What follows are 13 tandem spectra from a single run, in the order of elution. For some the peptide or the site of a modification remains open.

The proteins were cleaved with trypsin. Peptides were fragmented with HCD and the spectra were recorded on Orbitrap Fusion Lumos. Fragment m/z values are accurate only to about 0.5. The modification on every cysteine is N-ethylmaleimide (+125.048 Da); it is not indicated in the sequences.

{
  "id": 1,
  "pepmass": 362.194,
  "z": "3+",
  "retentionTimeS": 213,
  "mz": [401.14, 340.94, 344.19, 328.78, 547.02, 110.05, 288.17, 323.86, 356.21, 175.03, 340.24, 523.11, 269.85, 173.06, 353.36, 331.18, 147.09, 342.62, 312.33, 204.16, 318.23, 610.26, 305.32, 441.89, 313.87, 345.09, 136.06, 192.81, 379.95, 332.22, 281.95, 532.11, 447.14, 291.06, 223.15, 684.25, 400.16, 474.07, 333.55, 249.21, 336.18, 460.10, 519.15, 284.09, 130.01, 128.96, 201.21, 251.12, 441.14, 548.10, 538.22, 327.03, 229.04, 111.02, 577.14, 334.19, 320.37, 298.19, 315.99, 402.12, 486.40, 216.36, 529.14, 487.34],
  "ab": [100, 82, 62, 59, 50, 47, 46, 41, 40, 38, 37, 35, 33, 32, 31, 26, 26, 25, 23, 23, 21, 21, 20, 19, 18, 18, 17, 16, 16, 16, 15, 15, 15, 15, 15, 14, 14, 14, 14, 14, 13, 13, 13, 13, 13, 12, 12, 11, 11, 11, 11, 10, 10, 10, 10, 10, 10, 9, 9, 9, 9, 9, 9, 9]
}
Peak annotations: 147.09: y1 +K; 331.18: y3 +LA; 460.10: y4 +E; 547.02: y5 +S; 684.25: y6 +H; 342.62: y6^2; 486.40: y9^2 +SEA; 401.14: b4; 538.22: b5 +H; 269.85: b5^2; 173.06: a2; 356.21: prec-H2O^3; 110.05: immonium H; 402.12: b4 iso1; 548.10: y5 iso1
Ranking:
1. ISEAHSELAK: near certain

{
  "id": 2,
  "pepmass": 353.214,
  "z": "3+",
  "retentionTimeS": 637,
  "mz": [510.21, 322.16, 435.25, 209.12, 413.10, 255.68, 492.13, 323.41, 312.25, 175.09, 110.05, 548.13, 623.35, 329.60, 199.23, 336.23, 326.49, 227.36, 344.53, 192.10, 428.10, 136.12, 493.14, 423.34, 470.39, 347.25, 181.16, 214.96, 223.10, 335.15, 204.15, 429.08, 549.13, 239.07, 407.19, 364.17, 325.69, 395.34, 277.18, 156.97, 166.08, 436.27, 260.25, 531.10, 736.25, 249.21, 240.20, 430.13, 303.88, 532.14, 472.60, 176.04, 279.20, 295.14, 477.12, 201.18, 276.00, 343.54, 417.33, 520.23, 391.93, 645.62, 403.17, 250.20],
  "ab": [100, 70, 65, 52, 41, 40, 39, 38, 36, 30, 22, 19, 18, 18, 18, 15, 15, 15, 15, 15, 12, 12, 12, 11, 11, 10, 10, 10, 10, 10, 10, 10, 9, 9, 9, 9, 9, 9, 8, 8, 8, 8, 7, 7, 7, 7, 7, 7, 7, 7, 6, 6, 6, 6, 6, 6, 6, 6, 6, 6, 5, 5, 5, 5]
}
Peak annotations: 175.09: y1 +R; 413.10: y3 +TH; 510.21: y4 +P; 255.68: y4^2; 623.35: y5 +L; 209.12: b2 +AH; 322.16: b3 +L; 435.25: b4 +I; 323.41: b6^2 +LP; 181.16: a2; 312.25: y2 or y5^2; 347.25: prec-H2O^3; 110.05: immonium H; 436.27: b4 iso1
Ranking:
1. AHLILPTHR: near certain

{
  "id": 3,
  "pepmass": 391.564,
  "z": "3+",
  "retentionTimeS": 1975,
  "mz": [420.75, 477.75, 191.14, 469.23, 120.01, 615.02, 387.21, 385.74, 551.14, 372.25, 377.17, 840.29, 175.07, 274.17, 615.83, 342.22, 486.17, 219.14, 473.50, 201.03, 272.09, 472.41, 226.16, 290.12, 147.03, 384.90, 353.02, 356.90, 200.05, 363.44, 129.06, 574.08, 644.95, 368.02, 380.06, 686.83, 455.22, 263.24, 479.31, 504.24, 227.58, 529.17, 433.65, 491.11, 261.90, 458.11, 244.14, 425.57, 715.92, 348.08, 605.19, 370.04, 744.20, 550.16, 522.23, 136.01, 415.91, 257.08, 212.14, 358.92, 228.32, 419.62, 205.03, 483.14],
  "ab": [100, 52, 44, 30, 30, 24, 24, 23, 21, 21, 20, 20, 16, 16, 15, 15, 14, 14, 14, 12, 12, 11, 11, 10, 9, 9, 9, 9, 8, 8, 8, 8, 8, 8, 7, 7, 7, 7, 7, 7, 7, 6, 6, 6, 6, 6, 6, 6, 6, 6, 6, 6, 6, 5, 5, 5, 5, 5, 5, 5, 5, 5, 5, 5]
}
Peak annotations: 175.07: y1 +R; 274.17: y2 +V; 387.21: y3 +L; 486.17: y4 +V; 372.25: y6^2 +KE; 840.29: y7 +P; 420.75: y7^2; 477.75: y8^2 +N; 551.14: y9^2 +F; 219.14: b2 +AF; 257.08: y2-NH3; 201.03: b2-H2O; 384.90: b7-H2O^2; 191.14: a2; 385.74: prec-H2O^3; 120.01: immonium F
Ranking:
1. AFNPKEVLVR: near certain

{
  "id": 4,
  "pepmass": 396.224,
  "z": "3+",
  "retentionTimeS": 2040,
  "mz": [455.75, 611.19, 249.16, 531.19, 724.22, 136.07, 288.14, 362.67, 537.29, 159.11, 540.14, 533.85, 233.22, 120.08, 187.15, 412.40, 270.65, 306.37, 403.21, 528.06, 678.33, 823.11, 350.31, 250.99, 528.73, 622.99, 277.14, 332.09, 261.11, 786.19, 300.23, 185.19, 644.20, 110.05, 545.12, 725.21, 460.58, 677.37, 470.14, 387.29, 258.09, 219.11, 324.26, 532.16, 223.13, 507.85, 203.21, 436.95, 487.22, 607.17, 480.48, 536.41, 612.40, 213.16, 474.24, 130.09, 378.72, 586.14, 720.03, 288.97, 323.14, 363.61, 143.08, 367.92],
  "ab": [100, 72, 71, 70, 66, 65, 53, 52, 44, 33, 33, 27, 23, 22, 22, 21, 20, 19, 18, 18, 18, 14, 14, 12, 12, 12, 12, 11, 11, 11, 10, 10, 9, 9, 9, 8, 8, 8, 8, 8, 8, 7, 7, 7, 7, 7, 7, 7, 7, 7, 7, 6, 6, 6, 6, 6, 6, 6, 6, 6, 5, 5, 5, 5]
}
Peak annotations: 288.14: y2 +LR; 403.21: y3 +D; 540.14: y4 +H; 270.65: y4^2; 611.19: y5 +A; 306.37: y5^2; 724.22: y6 +I; 362.67: y6^2; 412.40: y7^2 +V; 455.75: y8^2 +S; 537.29: y9^2 +Y; 277.14: b2 +LY; 324.26: b6^2; 249.16: a2; 110.05: immonium H; 136.07: immonium Y; 725.21: y6 iso1
Ranking:
1. LYSVIAHDLR: near certain

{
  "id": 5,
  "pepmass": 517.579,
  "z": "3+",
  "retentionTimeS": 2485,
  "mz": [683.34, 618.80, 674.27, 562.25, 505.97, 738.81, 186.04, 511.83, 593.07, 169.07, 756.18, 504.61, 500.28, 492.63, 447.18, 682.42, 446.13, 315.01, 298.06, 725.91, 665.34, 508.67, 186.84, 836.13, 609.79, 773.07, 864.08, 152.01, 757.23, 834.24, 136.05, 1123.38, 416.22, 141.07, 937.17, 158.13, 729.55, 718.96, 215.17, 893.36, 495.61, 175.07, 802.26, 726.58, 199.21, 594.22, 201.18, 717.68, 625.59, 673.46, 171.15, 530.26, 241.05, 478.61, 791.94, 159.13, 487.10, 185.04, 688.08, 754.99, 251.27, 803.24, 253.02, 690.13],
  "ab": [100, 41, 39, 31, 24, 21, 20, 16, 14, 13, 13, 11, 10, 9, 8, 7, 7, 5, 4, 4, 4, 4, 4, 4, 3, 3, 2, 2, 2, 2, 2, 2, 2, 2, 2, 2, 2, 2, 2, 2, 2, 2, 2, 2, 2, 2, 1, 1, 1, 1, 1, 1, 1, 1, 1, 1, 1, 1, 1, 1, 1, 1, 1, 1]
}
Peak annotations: 446.13: y4; 593.07: y5 +F; 756.18: y6 +Y; 447.18: y7^2 +H; 504.61: y8^2 +D; 1123.38: y9 +D; 562.25: y9^2; 618.80: y10^2 +L; 683.34: y11^2 +E; 186.04: b2 +GQ; 315.01: b3 +E; 609.79: y10-H2O^2; 674.27: y11-H2O^2; 492.63: y12-H2O^3; 169.07: b2-NH3; 298.06: b3-NH3; 738.81: y12-NH3^2 or y12-H2O^2; 511.83: prec-H2O^3; 136.05: immonium Y; 594.22: y5 iso1; 757.23: y6 iso1
Ranking:
1. GQELDDHYFGTIR: near certain

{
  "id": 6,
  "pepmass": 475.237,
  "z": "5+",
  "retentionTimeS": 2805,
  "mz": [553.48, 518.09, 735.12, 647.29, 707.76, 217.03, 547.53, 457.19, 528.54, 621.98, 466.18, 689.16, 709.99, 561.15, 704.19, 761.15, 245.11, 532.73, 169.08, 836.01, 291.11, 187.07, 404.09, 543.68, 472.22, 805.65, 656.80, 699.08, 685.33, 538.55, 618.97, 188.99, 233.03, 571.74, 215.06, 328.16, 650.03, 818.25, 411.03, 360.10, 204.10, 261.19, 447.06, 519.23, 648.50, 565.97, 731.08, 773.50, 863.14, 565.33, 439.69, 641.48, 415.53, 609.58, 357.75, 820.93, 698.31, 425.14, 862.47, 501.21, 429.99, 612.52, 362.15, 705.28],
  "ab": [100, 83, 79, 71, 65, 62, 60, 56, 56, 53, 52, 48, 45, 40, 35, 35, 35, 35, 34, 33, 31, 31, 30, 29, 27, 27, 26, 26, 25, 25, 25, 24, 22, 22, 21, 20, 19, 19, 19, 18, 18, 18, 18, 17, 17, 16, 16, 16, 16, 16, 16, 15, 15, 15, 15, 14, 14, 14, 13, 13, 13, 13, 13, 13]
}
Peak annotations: 204.10: y2 +GK; 291.11: y3 +S; 518.09: y5 +NL; 357.75: y7^2 +PV; 731.08: y15^2; 647.29: y19^3; 709.99: y21^3 +GM; 245.11: b2 +IM; 689.16: b13^2; 501.21: y5-NH3; 217.03: a2; 404.09: y4 or y12^3; 519.23: y5 iso1
Ranking:
1. IMGMNLDHGGHLTHGSPVNLSGK: very likely

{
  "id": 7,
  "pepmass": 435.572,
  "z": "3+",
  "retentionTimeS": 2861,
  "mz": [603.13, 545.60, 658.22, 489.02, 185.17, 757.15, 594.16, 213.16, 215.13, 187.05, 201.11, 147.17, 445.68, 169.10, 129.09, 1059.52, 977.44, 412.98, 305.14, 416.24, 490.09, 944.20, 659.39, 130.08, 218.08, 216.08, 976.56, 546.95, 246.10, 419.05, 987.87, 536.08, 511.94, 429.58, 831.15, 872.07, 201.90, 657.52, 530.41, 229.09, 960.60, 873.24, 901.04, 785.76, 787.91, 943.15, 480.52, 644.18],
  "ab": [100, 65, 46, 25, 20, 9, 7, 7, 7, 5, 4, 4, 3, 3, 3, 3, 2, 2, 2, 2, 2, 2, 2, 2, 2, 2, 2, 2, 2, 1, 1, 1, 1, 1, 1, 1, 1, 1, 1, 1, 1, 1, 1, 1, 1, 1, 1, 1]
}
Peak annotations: none made
Ranking: unassigned

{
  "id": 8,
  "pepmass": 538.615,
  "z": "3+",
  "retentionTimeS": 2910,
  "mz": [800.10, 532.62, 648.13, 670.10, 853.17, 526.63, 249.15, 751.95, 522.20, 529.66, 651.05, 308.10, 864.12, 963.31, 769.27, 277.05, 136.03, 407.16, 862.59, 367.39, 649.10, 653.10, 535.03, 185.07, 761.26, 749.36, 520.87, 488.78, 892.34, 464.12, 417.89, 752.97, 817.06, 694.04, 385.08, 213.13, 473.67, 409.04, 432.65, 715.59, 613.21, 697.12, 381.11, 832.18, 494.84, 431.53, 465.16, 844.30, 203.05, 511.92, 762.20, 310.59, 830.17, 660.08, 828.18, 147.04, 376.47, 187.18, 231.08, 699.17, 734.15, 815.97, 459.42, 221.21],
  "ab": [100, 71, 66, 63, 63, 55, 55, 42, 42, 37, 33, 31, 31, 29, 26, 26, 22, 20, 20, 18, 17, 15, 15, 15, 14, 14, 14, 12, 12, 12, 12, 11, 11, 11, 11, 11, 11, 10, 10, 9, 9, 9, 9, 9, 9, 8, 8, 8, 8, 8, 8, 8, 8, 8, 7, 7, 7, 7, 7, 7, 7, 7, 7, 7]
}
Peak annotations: 407.16: y3 +MTR; 522.20: y4 +D; 651.05: y5 +E; 751.95: y6 +T; 376.47: y6^2; 853.17: y7 +T; 715.59: y12^2; 185.07: b2 +IA; 535.03: b5 +HVN; 648.13: b6 +L; 761.26: b7 +L; 381.11: b7^2; 431.53: b8^2 +T; 963.31: b9 +T; 670.10: b12^2 +EDM; 734.15: y6-H2O; 844.30: b8-H2O; 532.62: prec-H2O^3; 649.10: b6 iso1; 752.97: y6 iso1; 762.20: b7 iso1
Ranking:
1. IAHVNLLTTEDMTR: very likely

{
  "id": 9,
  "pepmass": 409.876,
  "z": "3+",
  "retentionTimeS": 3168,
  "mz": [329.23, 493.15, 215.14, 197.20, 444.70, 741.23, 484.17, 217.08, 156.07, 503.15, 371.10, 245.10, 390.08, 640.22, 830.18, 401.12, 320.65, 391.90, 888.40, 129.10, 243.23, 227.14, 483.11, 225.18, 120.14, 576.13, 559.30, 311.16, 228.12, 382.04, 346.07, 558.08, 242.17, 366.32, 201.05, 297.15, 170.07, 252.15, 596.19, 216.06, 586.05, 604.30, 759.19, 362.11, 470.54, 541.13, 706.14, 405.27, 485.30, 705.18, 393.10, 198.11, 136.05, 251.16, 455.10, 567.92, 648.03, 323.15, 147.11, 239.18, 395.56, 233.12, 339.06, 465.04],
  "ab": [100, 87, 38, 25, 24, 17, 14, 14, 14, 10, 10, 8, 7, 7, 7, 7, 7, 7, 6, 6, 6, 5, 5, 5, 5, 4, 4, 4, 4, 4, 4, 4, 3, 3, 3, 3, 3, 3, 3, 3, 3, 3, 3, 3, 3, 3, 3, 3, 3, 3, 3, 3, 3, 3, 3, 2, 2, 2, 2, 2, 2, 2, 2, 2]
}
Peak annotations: 156.07: y1 +H; 227.14: y2 +A; 390.08: y3 +Y; 503.15: y4 +L; 640.22: y5 +H; 320.65: y5^2; 741.23: y6 +T; 371.10: y6^2; 888.40: y7 +F; 444.70: y7^2; 493.15: y8^2 +P; 329.23: y8^3; 484.17: y8-H2O^2; 215.14: a2; 120.14: immonium F; 136.05: immonium Y
Ranking:
1. EIPFTHLYAH: near certain

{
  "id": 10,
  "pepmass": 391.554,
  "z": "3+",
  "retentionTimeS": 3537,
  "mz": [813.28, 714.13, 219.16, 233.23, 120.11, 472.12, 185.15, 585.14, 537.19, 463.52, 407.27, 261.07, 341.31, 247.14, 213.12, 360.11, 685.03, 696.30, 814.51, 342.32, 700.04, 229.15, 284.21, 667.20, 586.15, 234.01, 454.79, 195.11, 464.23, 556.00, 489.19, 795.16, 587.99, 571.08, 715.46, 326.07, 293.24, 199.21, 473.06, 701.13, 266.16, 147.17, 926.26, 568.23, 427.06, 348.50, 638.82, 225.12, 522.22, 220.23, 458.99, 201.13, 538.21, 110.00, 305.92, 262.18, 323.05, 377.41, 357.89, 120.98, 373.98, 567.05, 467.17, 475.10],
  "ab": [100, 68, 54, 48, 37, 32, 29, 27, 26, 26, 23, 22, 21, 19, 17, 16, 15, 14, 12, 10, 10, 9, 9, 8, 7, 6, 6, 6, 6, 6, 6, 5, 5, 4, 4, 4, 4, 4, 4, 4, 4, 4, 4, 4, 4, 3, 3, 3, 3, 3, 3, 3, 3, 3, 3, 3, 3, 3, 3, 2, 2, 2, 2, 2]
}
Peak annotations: 147.17: y1 +K; 284.21: y2 +H; 341.31: y3 +G; 472.12: y4 +M; 571.08: y5 +V; 700.04: y6 +E; 813.28: y7 +I; 407.27: y7^2; 926.26: y8 +I; 463.52: y8^2; 537.19: y9^2 +F; 247.14: b2 +VF; 360.11: b3 +I; 323.05: y3-H2O; 229.15: b2-H2O; 219.16: a2; 110.00: immonium H; 120.11: immonium F
Ranking:
1. VFIIEVMGHK: near certain

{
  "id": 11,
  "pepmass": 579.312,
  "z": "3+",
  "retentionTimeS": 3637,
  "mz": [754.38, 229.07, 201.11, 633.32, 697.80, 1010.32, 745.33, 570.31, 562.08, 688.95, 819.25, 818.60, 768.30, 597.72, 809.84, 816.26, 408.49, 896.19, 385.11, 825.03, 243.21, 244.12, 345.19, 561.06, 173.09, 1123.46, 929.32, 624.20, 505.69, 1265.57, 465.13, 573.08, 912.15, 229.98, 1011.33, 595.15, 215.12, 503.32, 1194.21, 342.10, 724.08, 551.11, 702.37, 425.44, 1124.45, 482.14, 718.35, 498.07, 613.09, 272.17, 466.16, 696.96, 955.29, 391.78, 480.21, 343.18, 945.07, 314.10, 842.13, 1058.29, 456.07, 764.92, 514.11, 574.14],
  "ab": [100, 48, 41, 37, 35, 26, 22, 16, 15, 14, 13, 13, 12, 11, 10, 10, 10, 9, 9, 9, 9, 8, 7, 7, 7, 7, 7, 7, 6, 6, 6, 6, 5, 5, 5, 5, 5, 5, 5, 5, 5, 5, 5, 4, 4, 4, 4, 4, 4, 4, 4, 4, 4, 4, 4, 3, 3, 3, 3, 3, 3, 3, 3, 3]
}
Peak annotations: 345.19: y3 +TPK; 173.09: y3^2; 482.14: y4 +H; 896.19: y8; 1010.32: y9 +N; 505.69: y9^2; 597.72: y11^2 +AI; 1265.57: y12 +A; 633.32: y12^2; 697.80: y13^2 +E; 754.38: y14^2 +L; 819.25: y15^2 +E; 229.07: b2 +VE; 342.10: b3 +L; 613.09: b6 +EAA; 465.13: y4-NH3; 688.95: y13-H2O^2; 745.33: y14-H2O^2; 809.84: y15-H2O^2; 201.11: a2; 314.10: a3; 562.08: y10^2 or b11-H2O^2; 1011.33: y9 iso1
Ranking:
1. VELEAAINATEIHTPK: near certain

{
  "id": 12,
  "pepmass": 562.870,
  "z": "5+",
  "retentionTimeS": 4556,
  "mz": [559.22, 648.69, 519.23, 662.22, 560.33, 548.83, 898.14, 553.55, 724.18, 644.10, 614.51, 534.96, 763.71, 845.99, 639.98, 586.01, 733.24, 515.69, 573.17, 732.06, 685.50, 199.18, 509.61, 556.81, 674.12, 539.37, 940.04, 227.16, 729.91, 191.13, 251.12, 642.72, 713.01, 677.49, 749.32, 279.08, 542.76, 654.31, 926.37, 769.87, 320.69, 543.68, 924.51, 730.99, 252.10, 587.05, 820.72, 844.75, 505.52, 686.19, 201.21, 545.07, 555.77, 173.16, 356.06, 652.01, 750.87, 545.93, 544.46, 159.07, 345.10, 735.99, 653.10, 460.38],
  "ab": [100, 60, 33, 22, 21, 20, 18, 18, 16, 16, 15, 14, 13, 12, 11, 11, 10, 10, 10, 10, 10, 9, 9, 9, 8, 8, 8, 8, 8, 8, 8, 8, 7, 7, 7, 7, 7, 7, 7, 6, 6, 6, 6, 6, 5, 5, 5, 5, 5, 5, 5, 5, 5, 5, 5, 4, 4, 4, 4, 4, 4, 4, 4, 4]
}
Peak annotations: 345.10: y3 +GIR; 573.17: y5 +ID; 674.12: y6 +T; 586.01: y11^2; 642.72: y12^2 +L; 662.22: y18^3; 724.18: y19^3 +W; 356.06: b3 +AFH; 639.98: b5 +FH; 548.83: b9^2; 763.71: b12^2 +DWE; 509.61: b12^3; 940.04: b8 or y8; 559.22: prec-H2O^5; 159.07: immonium W
Ranking:
1. AFHFHWGGRDWELSGSEHTIDGIR: near certain

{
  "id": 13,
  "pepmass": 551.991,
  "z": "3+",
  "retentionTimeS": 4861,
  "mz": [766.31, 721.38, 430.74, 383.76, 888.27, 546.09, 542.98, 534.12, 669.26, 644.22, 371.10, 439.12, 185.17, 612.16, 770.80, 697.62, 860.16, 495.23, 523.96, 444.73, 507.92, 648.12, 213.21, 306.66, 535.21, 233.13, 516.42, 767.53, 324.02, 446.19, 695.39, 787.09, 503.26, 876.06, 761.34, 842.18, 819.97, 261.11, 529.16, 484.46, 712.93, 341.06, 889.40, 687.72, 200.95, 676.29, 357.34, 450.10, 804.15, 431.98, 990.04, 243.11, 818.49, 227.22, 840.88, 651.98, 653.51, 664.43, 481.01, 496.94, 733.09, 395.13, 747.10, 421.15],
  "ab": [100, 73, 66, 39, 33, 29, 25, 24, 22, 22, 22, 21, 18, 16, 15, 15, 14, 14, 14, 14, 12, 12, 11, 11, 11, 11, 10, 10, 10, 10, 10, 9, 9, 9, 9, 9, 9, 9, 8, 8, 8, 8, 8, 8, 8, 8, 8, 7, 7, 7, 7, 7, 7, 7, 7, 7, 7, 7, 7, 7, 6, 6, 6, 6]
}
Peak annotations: 612.16: y6; 306.66: y6^2; 669.26: y7 +G; 766.31: y8 +P; 383.76: y8^2; 648.12: y12^2; 721.38: y13^2 +F; 770.80: y14^2 +V; 213.21: b2 +LV; 644.22: b5 +FRQ; 371.10: b6^2 +P; 888.27: b7 +F; 444.73: b7^2; 185.17: a2; 546.09: prec-H2O^3; 889.40: b7 iso1
Ranking:
1. LVFRQPFPGPGLGIR: near certain